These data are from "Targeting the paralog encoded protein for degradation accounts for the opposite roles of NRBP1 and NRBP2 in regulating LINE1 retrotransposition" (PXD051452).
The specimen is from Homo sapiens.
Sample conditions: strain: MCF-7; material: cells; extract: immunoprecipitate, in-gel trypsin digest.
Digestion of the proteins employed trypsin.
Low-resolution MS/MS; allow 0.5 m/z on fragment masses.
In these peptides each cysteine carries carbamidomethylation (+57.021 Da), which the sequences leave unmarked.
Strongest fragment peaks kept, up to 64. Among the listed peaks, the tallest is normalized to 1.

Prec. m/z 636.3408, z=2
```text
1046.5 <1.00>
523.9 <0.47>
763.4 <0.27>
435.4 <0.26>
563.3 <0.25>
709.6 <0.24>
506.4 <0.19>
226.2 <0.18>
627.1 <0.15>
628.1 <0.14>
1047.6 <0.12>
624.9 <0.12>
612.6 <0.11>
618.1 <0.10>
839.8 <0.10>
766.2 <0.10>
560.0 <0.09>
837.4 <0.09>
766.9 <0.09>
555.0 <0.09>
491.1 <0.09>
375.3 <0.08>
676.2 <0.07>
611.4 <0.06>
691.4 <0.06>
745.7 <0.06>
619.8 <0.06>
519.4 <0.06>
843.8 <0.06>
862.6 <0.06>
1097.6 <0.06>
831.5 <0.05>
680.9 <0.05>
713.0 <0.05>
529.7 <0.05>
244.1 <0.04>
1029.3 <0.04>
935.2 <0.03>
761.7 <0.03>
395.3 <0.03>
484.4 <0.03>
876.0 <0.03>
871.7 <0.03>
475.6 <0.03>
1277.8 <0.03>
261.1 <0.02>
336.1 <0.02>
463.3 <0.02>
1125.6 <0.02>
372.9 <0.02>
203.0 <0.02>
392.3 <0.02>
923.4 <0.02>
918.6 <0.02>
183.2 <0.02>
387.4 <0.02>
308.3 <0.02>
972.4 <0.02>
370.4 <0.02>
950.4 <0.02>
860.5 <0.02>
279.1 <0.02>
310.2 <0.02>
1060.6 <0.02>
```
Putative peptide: (+26)-AQPSVSLGAPYR
Assignment confidence: strong, 85%
Next best: something unlisted, very weak, 15%
Mods: an acetaldehyde adduct on the N-terminus | Monoisotopic mass: 1270.6670 Da | From protein: RNA-binding protein 14 (RBM14, Q96PK6) | Protein positions: 275-286 | Protein's organism: Homo sapiens | Neutral mass: 1270.667 Da
Peak assignments:
m/z 435.4: y3
m/z 506.4: y4
m/z 563.3: y5
m/z 763.4: y7
m/z 862.6: y8
m/z 475.6: y9(2+)
m/z 1046.5: y10
m/z 523.9: y10(2+)
m/z 226.2: b2
m/z 709.6: b7
m/z 837.4: b9
m/z 1097.6: b11
m/z 491.1: b5-H2O
m/z 691.4: b7-H2O
m/z 1047.6: y10 M+1